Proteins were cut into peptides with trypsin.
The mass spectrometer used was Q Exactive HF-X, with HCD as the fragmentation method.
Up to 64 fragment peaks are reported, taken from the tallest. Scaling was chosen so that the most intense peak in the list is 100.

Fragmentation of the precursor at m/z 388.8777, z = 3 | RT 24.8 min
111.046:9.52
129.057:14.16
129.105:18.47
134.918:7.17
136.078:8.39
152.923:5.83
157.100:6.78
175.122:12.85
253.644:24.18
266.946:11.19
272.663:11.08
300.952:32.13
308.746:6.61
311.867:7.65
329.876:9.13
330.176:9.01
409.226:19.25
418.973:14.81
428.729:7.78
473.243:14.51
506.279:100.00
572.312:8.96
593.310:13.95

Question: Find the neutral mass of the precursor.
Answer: Computed: 1163.611 Da. Method: (m/z − 1.00728) × 3.

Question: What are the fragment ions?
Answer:
y1: 175.122
y3: 409.226
y4: 506.279
y4++: 253.644
y5: 593.310
b4: 473.243
b5: 572.312
b6++: 330.176
imm Y: 136.078

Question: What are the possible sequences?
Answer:
* SKEQVSPAYR, probability 99%